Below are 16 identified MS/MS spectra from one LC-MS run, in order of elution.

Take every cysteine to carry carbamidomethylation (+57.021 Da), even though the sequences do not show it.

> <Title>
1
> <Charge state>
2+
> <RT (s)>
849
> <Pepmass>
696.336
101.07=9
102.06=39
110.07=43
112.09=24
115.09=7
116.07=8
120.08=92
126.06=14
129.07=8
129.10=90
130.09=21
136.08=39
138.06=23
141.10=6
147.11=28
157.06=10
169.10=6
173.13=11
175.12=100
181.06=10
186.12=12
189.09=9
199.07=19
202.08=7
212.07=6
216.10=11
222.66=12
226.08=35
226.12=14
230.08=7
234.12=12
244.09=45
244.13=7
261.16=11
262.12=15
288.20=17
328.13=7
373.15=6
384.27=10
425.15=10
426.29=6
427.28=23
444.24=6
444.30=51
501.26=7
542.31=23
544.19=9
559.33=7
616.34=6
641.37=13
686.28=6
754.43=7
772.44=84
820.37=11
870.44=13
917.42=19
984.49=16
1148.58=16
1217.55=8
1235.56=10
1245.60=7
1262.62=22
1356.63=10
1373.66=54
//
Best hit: ENFNDNVDLRR, almost certain
Mods: none | Elemental formula: C57H90N20O21 | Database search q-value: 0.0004
Fragment annotation:
175.12 → y1
444.30 → y3
559.33 → y4
772.44 → y6
444.24 → y7++
501.26 → y8++
1148.58 → y9
1262.62 → y10
244.09 → b2
1217.55 → b10
426.29 → y3-H2O
427.28 → y3-NH3
542.31 → y4-NH3
641.37 → y5-NH3
754.43 → y6-H2O
870.44 → y7-NH3
984.49 → y8-NH3
1245.60 → y10-NH3
226.08 → b2-H2O
373.15 → b3-H2O
102.06 → a1
216.10 → a2
202.08 → internal ND-CO
230.08 → internal ND
234.12 → internal NF-CO
262.12 → internal NF
112.09 → immonium R-NH3
120.08 → immonium F

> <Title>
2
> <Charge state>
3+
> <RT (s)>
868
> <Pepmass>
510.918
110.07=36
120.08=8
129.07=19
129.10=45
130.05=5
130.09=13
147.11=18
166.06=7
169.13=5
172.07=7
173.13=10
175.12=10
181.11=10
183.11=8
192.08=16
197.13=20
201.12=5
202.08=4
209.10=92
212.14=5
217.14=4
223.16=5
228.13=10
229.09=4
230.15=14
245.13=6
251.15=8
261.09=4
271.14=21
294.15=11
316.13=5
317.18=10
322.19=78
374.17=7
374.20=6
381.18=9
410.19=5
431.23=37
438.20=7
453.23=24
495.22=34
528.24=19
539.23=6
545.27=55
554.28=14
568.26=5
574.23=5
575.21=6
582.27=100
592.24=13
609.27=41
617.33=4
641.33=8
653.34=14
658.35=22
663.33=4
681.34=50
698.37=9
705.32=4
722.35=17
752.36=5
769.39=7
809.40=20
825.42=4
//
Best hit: AHIMEVQINGGSM(+15.99)K, almost certain
Mods: oxidation on M13 | Elemental formula: C63H107N19O21S2 | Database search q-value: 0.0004
Fragment annotation:
147.11 → y1
294.15 → y2
381.18 → y3
438.20 → y4
495.22 → y5
609.27 → y6
722.35 → y7
209.10 → b2
322.19 → b3
453.23 → b4
582.27 → b5
681.34 → b6
809.40 → b7
129.10 → y1-H2O
130.09 → y1-NH3
230.15 → y2-CH4SO
317.18 → y3-CH4SO
374.20 → y4-CH4SO
431.23 → y5-CH4SO
545.27 → y6-CH4SO
592.24 → y6-NH3
658.35 → y7-CH4SO
705.32 → y7-NH3
663.33 → b6-H2O
181.11 → a2
554.28 → a5
653.34 → a6
172.07 → internal NG
202.08 → internal GGS
217.14 → internal IM-CO
223.16 → internal HI-CO
228.13 → internal VQ
229.09 → internal NGG
245.13 → internal IM
251.15 → internal HI
261.09 → internal ME
316.13 → internal NGGS
374.17 → internal IME
110.07 → immonium H

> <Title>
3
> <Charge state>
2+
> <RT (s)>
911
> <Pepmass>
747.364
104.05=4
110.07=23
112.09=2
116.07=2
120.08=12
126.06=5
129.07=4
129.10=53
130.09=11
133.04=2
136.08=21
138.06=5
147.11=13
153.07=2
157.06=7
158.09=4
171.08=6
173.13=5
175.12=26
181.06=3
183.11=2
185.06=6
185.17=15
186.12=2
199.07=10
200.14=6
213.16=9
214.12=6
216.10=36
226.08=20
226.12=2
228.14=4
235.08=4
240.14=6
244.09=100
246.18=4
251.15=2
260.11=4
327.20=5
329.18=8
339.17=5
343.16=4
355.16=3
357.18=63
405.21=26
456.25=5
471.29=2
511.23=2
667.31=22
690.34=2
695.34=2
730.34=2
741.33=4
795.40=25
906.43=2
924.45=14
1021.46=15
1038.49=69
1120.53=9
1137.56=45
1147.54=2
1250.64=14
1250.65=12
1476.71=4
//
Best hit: NELVNEKFDTER, almost certain
Mods: none | Elemental formula: C63H100N18O24 | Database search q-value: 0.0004
Fragment annotation:
175.12 → y1
405.21 → y3
667.31 → y5
795.40 → y6
924.45 → y7
1038.49 → y8
1137.56 → y9
1250.64 → y10
690.34 → y11++
244.09 → b2
357.18 → b3
456.25 → b4
158.09 → y1-NH3
906.43 → y7-H2O
1021.46 → y8-NH3
511.23 → y8-NH3++
1120.53 → y9-NH3
226.08 → b2-H2O
339.17 → b3-H2O
216.10 → a2
329.18 → a3
185.17 → internal LV-CO
186.12 → internal VN-CO
213.16 → internal LV
214.12 → internal VN
327.20 → internal LVN
343.16 → internal VNE
112.09 → immonium R-NH3
120.08 → immonium F

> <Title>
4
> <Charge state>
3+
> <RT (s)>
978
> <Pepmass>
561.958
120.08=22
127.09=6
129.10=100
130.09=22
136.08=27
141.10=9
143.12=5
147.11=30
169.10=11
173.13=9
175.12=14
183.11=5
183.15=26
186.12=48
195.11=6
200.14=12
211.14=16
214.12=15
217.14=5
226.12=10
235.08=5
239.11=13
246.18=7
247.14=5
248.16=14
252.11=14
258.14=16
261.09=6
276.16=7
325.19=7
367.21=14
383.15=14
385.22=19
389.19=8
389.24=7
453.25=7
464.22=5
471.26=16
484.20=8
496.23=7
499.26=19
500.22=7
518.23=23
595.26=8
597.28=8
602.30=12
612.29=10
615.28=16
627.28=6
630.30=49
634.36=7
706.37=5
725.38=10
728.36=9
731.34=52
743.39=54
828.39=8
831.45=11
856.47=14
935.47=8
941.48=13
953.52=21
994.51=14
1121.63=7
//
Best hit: NVKEMEPLIMNHTK, almost certain
Mods: none | Elemental formula: C72H122N20O22S2 | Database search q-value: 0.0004
Fragment annotation:
147.11 → y1
248.16 → y2
385.22 → y3
499.26 → y4
630.30 → y5
743.39 → y6
856.47 → y7
953.52 → y8
214.12 → b2
471.26 → b4
602.30 → b5
731.34 → b6
828.39 → b7
941.48 → b8
129.10 → y1-H2O
130.09 → y1-NH3
367.21 → y3-H2O
612.29 → y5-H2O
725.38 → y6-H2O
325.19 → b3-NH3
453.25 → b4-H2O
186.12 → a2
183.15 → internal PL-CO
211.14 → internal PL
239.11 → internal HT
252.11 → internal NH
258.14 → internal KE
261.09 → internal EM
383.15 → internal MNH
389.19 → internal KEM
484.20 → internal MNHT
496.23 → internal IMNH
518.23 → internal KEME
706.37 → internal PLIMNH

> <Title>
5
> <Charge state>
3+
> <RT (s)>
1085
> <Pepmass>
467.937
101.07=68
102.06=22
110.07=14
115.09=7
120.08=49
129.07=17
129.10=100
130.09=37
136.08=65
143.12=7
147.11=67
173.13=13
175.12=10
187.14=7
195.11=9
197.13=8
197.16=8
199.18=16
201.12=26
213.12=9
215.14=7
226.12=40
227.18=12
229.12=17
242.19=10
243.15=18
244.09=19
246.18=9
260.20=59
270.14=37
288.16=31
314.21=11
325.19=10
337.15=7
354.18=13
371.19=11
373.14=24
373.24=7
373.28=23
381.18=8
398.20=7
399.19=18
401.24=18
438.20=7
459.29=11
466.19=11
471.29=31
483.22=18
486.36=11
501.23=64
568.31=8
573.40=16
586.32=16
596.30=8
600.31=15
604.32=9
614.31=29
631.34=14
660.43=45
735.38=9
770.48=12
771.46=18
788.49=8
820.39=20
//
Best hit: KNEEIQSSLILK, almost certain
Mods: none | Elemental formula: C61H108N16O21 | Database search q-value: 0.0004
Fragment annotation:
147.11 → y1
260.20 → y2
373.28 → y3
187.14 → y3++
486.36 → y4
573.40 → y5
660.43 → y6
788.49 → y7
243.15 → b2
501.23 → b4
614.31 → b5
129.10 → y1-H2O
130.09 → y1-NH3
242.19 → y2-H2O
770.48 → y7-H2O
771.46 → y7-NH3
226.12 → b2-NH3
354.18 → b3-H2O
483.22 → b4-H2O
596.30 → b5-H2O
586.32 → a5
270.14 → internal SSL-H2O
288.16 → internal SSL
314.21 → internal SLI
371.19 → internal EIQ
373.14 → internal NEE
401.24 → internal SSLI
101.07 → immonium Q
102.06 → immonium E

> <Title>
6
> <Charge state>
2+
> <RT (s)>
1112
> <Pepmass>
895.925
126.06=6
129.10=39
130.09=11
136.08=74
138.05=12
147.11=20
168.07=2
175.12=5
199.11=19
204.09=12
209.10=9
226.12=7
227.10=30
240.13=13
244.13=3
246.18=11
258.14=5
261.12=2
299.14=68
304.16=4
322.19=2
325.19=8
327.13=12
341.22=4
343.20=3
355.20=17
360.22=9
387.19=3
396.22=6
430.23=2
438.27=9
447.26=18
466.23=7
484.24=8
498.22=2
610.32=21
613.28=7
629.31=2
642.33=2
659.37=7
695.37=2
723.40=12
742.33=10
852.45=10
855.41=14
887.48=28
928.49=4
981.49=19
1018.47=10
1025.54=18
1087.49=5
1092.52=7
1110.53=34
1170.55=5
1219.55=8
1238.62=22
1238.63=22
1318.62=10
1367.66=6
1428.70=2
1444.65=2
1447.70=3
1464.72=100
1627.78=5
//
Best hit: YYPEKEEEIYSNVK, almost certain
Mods: none | Elemental formula: C82H119N17O28 | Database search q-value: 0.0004
Fragment annotation:
147.11 → y1
246.18 → y2
360.22 → y3
447.26 → y4
610.32 → y5
723.40 → y6
852.45 → y7
981.49 → y8
1110.53 → y9
1238.63 → y10
1367.66 → y11
1464.72 → y12
1627.78 → y13
327.13 → b2
129.10 → y1-H2O
130.09 → y1-NH3
343.20 → y3-NH3
430.23 → y4-NH3
1092.52 → y9-H2O
1447.70 → y12-NH3
299.14 → a2
199.11 → internal PE-CO
227.10 → internal PE
240.13 → internal EK-H2O
258.14 → internal EK
261.12 → internal YP
355.20 → internal PEK
387.19 → internal EKE
484.24 → internal PEKE
613.28 → internal PEKEE
742.33 → internal PEKEEE
136.08 → immonium Y

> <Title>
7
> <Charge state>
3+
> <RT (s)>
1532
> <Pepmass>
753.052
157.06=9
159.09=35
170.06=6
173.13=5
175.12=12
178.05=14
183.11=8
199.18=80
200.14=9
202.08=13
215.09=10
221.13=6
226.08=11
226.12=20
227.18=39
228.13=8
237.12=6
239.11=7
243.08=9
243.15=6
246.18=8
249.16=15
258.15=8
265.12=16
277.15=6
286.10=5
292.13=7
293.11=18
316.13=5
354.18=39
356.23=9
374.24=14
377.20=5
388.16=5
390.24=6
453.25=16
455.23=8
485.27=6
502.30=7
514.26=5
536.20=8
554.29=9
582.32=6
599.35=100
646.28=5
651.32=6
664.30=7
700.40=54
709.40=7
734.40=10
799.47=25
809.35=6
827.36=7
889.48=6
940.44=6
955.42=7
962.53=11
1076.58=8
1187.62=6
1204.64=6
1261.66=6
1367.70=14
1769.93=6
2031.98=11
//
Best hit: ILYENEKYQNYVTPQQVK, almost certain
Mods: none | Elemental formula: C103H157N25O32 | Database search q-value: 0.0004
Fragment annotation:
246.18 → y2
374.24 → y3
502.30 → y4
599.35 → y5
700.40 → y6
799.47 → y7
962.53 → y8
1076.58 → y9
1204.64 → y10
1367.70 → y11
227.18 → b2
390.24 → b3
356.23 → y3-H2O
485.27 → y4-NH3
582.32 → y5-NH3
1187.62 → y10-NH3
199.18 → a2
200.14 → internal QV-CO
226.12 → internal PQ
228.13 → internal QV
249.16 → internal LY-CO
258.15 → internal EK
265.12 → internal YE-CO
277.15 → internal LY
292.13 → internal YQ
293.11 → internal YE
354.18 → internal PQQ
453.25 → internal PQQV
455.23 → internal TPQQ
536.20 → internal YENE

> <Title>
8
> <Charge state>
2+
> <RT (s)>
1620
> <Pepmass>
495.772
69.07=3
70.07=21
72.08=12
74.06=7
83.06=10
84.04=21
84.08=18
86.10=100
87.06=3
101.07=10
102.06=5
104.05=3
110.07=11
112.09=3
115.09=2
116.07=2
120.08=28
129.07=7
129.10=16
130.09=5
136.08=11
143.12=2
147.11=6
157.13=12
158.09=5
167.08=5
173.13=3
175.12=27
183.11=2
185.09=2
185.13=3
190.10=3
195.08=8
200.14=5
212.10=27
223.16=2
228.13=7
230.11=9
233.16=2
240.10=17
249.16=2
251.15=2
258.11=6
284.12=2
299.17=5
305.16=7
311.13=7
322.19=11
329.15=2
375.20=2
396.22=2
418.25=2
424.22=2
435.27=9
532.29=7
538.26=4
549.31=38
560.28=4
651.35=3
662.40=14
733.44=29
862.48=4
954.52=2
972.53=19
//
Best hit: QEAINLFR, almost certain
Mods: none | Elemental formula: C44H71N13O13 | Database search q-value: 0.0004
Fragment annotation:
175.12 → y1
322.19 → y2
435.27 → y3
549.31 → y4
662.40 → y5
733.44 → y6
862.48 → y7
258.11 → b2
329.15 → b3
158.09 → y1-NH3
305.16 → y2-NH3
418.25 → y3-NH3
532.29 → y4-NH3
240.10 → b2-H2O
311.13 → b3-H2O
424.22 → b4-H2O
538.26 → b5-H2O
651.35 → b6-H2O
101.07 → a1
230.11 → a2
157.13 → internal AI-CO
185.13 → internal AI
200.14 → internal IN-CO
228.13 → internal IN
299.17 → internal AIN
375.20 → internal NLF
84.04 → immonium E-H2O
86.10 → immonium L/I
87.06 → immonium N
102.06 → immonium E
112.09 → immonium R-NH3
120.08 → immonium F

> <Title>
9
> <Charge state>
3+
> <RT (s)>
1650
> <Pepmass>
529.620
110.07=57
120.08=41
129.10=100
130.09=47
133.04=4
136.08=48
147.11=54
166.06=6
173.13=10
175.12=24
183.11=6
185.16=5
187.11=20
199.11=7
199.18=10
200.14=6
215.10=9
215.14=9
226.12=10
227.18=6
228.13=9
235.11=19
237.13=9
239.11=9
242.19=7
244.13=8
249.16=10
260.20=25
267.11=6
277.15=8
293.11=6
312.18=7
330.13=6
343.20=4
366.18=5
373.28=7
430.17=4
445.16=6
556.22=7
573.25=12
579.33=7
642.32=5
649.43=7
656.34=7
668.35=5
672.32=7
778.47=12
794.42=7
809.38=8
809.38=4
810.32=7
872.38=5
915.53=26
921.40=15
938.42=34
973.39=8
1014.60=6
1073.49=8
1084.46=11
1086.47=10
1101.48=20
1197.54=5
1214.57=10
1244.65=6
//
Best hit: KDVDDVHEYLLLK, almost certain
Mods: none | Elemental formula: C72H115N17O23 | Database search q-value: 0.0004
Fragment annotation:
147.11 → y1
260.20 → y2
373.28 → y3
649.43 → y5
778.47 → y6
915.53 → y7
1014.60 → y8
1244.65 → y10
244.13 → b2
343.20 → b3
573.25 → b5
672.32 → b6
809.38 → b7
938.42 → b8
1101.48 → b9
1214.57 → b10
129.10 → y1-H2O
130.09 → y1-NH3
242.19 → y2-H2O
226.12 → b2-H2O
556.22 → b5-NH3
921.40 → b8-NH3
1084.46 → b9-NH3
1197.54 → b10-NH3
1073.49 → a9
187.11 → internal DV-CO
199.18 → internal LL-CO
215.10 → internal DV
227.18 → internal LL
237.13 → internal VH
239.11 → internal HE-CO
249.16 → internal YL-CO
267.11 → internal HE
277.15 → internal YL
293.11 → internal EY
330.13 → internal DVD
366.18 → internal VHE
430.17 → internal HEY
445.16 → internal DVDD
110.07 → immonium H
136.08 → immonium Y

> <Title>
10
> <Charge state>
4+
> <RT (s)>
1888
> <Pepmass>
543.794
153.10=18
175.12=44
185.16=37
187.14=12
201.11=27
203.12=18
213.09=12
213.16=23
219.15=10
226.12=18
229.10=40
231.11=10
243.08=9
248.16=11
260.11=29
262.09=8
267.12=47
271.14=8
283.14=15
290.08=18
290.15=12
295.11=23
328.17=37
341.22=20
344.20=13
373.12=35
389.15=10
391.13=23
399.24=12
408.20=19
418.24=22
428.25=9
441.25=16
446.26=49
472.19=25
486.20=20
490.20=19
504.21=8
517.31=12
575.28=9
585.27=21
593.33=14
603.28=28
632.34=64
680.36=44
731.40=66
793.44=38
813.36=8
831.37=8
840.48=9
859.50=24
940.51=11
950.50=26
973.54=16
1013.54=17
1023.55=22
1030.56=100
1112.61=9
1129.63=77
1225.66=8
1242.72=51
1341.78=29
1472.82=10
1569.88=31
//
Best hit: VCETIPMVLVGNKVDVKDR, almost certain
Mods: only the fixed ones | Elemental formula: C93H162N26O29S2 | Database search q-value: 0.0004
Fragment annotation:
175.12 → y1
290.15 → y2
418.24 → y3
517.31 → y4
632.34 → y5
731.40 → y6
859.50 → y7
973.54 → y8
1030.56 → y9
1129.63 → y10
1242.72 → y11
1341.78 → y12
1472.82 → y13
1569.88 → y14
260.11 → b2
389.15 → b3
490.20 → b4
603.28 → b5
831.37 → b7
1013.54 → y9-NH3
1112.61 → y10-NH3
472.19 → b4-H2O
585.27 → b5-H2O
813.36 → b7-H2O
575.28 → a5
185.16 → internal VL-CO
201.11 → internal PM-CO
213.16 → internal VL
229.10 → internal PM
231.11 → internal MV
262.09 → internal CE-CO
271.14 → internal VGN
290.08 → internal CE
328.17 → internal PMV
344.20 → internal MVL
373.12 → internal CET-H2O
391.13 → internal CET
399.24 → internal VGNK
441.25 → internal IPMV
504.21 → internal CETI

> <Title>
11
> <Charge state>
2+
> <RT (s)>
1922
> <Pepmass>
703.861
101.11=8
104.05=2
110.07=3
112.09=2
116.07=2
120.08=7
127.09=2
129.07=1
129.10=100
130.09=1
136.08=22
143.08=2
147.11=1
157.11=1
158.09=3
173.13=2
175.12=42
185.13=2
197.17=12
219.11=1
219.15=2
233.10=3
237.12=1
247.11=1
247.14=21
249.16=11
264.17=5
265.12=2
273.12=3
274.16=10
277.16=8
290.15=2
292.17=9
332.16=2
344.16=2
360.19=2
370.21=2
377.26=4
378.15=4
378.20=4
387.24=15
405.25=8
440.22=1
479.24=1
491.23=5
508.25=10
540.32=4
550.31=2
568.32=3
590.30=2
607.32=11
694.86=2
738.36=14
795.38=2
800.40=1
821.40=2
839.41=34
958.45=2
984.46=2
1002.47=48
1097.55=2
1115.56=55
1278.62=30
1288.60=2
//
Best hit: KYLYTMVFADR, almost certain
Mods: none | Elemental formula: C66H99N15O17S | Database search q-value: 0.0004
Fragment annotation:
175.12 → y1
290.15 → y2
508.25 → y4
607.32 → y5
738.36 → y6
839.41 → y7
1002.47 → y8
1115.56 → y9
1278.62 → y10
292.17 → b2
405.25 → b3
568.32 → b4
800.40 → b6
157.11 → y1-H2O
158.09 → y1-NH3
273.12 → y2-NH3
344.16 → y3-NH3
491.23 → y4-NH3
590.30 → y5-NH3
821.40 → y7-H2O
984.46 → y8-H2O
1097.55 → y9-H2O
274.16 → b2-H2O
387.24 → b3-H2O
550.31 → b4-H2O
101.11 → a1
264.17 → a2
377.26 → a3
540.32 → a4
694.86 → precursor-H2O++
219.11 → internal FA
219.15 → internal VF-CO
233.10 → internal TM
237.12 → internal YT-CO
247.11 → internal YT-H2O
247.14 → internal VF
249.16 → internal YL-CO
265.12 → internal YT
277.16 → internal YL
332.16 → internal TMV
360.19 → internal LYT-H2O
378.20 → internal LYT
440.22 → internal YLY
479.24 → internal TMVF
104.05 → immonium M
112.09 → immonium R-NH3
120.08 → immonium F
136.08 → immonium Y

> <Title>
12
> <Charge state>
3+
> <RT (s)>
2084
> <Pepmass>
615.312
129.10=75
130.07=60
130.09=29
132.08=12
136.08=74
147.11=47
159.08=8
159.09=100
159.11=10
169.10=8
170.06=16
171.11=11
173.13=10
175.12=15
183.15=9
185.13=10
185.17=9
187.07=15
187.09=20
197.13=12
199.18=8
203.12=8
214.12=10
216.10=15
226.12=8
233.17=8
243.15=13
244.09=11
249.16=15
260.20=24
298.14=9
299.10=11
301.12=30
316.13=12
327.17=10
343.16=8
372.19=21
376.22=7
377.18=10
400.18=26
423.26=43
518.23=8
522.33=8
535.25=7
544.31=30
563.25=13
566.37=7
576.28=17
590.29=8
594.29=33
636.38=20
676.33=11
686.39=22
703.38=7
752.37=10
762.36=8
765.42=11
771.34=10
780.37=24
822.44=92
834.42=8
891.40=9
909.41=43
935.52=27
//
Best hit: KNTSYWEIGENVYLK, almost certain
Mods: none | Elemental formula: C85H126N20O26 | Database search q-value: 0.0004
Fragment annotation:
147.11 → y1
260.20 → y2
423.26 → y3
522.33 → y4
636.38 → y5
765.42 → y6
822.44 → y7
935.52 → y8
243.15 → b2
594.29 → b5
780.37 → b6
909.41 → b7
129.10 → y1-H2O
130.09 → y1-NH3
226.12 → b2-NH3
327.17 → b3-NH3
576.28 → b5-H2O
762.36 → b6-H2O
891.40 → b7-H2O
752.37 → a6
159.08 → internal GE-CO
171.11 → internal IG
187.07 → internal GE
214.12 → internal NV
216.10 → internal NT
244.09 → internal EN
301.12 → internal GEN
316.13 → internal WE
343.16 → internal ENV
376.22 → internal VYL
377.18 → internal NVY
400.18 → internal GENV
136.08 → immonium Y
159.09 → immonium W

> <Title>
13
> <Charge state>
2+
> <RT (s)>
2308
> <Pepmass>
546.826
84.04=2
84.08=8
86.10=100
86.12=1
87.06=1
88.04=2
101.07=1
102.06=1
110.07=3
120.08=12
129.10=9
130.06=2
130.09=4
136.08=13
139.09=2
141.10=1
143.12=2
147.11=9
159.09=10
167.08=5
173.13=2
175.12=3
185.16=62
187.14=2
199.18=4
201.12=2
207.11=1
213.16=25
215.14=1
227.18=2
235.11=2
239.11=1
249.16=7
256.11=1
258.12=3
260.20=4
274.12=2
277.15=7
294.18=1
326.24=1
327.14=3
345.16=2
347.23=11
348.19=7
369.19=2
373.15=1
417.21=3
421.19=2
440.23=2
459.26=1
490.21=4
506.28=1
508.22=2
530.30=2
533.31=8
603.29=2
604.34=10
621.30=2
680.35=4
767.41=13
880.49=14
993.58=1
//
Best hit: VIIYAWSIK, almost certain
Mods: none | Elemental formula: C55H85N11O12 | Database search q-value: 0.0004
Fragment annotation:
147.11 → y1
260.20 → y2
347.23 → y3
533.31 → y4
604.34 → y5
767.41 → y6
880.49 → y7
993.58 → y8
213.16 → b2
326.24 → b3
129.10 → y1-H2O
130.09 → y1-NH3
185.16 → a2
173.13 → internal SI-CO
199.18 → internal II-CO
201.12 → internal SI
207.11 → internal YA-CO
227.18 → internal II
235.11 → internal YA
249.16 → internal IY-CO
256.11 → internal WS-H2O
258.12 → internal AW
274.12 → internal WS
277.15 → internal IY
327.14 → internal AWS-H2O
345.16 → internal AWS
348.19 → internal IYA
421.19 → internal YAW
508.22 → internal YAWS
84.08 → immonium K-NH3
86.10 → immonium L/I
136.08 → immonium Y
159.09 → immonium W

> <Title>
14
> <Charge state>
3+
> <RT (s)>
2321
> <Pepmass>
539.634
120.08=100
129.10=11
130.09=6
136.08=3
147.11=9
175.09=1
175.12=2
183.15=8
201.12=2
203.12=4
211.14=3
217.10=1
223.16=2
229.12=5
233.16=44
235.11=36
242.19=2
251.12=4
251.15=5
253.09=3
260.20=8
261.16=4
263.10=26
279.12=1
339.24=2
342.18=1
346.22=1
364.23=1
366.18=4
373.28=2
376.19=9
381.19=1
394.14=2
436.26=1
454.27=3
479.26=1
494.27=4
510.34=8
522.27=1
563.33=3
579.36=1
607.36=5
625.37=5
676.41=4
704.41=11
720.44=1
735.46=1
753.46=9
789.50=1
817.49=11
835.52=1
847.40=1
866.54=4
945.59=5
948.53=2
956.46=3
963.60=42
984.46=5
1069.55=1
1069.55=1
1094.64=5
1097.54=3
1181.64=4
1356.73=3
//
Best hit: FIDFMPIKDHLLK, almost certain
Mods: none | Elemental formula: C78H121N17O18S | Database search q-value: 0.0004
Fragment annotation:
147.11 → y1
260.20 → y2
373.28 → y3
510.34 → y4
625.37 → y5
753.46 → y6
866.54 → y7
963.60 → y8
1094.64 → y9
1356.73 → y11
261.16 → b2
376.19 → b3
129.10 → y1-H2O
130.09 → y1-NH3
242.19 → y2-H2O
607.36 → y5-H2O
945.59 → y8-H2O
233.16 → a2
183.15 → internal PI-CO
201.12 → internal ID-CO
211.14 → internal PI
223.16 → internal HL-CO
229.12 → internal ID
235.11 → internal DF-CO
251.12 → internal FM-CO
251.15 → internal HL
253.09 → internal DH
263.10 → internal DF
279.12 → internal FM
339.24 → internal PIK
342.18 → internal MPI
364.23 → internal HLL
366.18 → internal DHL
381.19 → internal KDH
394.14 → internal DFM
454.27 → internal PIKD
479.26 → internal DHLL
494.27 → internal IKDH
704.41 → internal PIKDHL
120.08 → immonium F

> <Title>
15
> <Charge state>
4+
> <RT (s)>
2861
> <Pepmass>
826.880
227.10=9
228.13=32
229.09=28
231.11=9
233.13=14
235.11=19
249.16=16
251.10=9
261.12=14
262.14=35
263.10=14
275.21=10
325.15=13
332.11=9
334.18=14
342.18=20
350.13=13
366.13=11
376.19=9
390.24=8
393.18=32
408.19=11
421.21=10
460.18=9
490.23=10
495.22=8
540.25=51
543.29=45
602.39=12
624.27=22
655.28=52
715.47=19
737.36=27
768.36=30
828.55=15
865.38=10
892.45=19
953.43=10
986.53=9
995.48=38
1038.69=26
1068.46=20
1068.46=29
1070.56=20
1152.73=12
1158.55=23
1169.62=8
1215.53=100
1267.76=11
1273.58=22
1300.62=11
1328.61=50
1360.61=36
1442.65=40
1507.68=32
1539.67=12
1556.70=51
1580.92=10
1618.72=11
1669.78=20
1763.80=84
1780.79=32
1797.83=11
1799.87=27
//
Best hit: NKDEHITDDFINNLQFSDYINLDFMDK, almost certain
Mods: none | Elemental formula: C146H214N36O50S | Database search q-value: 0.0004
Fragment annotation:
262.14 → y2
393.18 → y3
540.25 → y4
655.28 → y5
768.36 → y6
995.48 → y8
1158.55 → y9
1273.58 → y10
1360.61 → y11
1507.68 → y12
624.27 → b5
737.36 → b6
953.43 → b8
1068.46 → b9
1215.53 → b10
1328.61 → b11
1442.65 → b12
1556.70 → b13
1669.78 → b14
1797.83 → b15
865.38 → y7-NH3
1618.72 → y13-NH3
235.11 → b4-H2O++
1539.67 → b13-NH3
1300.62 → a11
228.13 → internal IN
229.09 → internal NN
263.10 → internal DF
332.11 → internal TDD
342.18 → internal INN
350.13 → internal FSD
366.13 → internal SDY
376.19 → internal DFI
490.23 → internal DFIN
495.22 → internal DEHI

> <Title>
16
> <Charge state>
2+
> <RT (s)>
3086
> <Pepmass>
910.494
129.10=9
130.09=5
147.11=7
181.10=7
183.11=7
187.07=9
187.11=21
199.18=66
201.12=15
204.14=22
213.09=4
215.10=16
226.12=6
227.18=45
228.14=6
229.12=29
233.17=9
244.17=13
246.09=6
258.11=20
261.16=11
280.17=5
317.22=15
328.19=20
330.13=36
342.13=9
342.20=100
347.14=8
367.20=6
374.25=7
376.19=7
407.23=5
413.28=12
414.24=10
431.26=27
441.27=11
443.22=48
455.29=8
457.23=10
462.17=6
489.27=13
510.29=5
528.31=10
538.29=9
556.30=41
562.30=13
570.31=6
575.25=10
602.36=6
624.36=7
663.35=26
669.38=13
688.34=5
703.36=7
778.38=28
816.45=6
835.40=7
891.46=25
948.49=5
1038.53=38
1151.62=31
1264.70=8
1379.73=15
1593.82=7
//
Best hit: ILDVDILFLDTMNLGK, almost certain
Mods: none | Elemental formula: C83H138N18O25S | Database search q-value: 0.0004
Fragment annotation:
147.11 → y1
204.14 → y2
317.22 → y3
431.26 → y4
562.30 → y5
663.35 → y6
778.38 → y7
891.46 → y8
1038.53 → y9
1151.62 → y10
1264.70 → y11
1379.73 → y12
1593.82 → y14
227.18 → b2
342.20 → b3
441.27 → b4
556.30 → b5
669.38 → b6
129.10 → y1-H2O
130.09 → y1-NH3
187.11 → y2-NH3
414.24 → y4-NH3
538.29 → b5-H2O
199.18 → a2
413.28 → a4
528.31 → a5
201.12 → internal LD-CO
215.10 → internal DV
228.14 → internal NL
229.12 → internal LD
233.17 → internal LF-CO
246.09 → internal MN
261.16 → internal LF
328.19 → internal LDV
330.13 → internal DVD
347.14 → internal TMN
374.25 → internal ILF
376.19 → internal FLD
443.22 → internal LDVD
462.17 → internal DTMN
489.27 → internal DILF

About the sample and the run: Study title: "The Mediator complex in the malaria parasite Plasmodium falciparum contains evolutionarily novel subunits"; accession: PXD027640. The sample analysed here came from Plasmodium falciparum 3D7. Recorded for this sample: strain: 3D7; genotype: PfMed31 HA-tagged; treatment: bait: PfMed31-HA. Proteins were subjected to digestion with trypsin. Instrument = Q Exactive.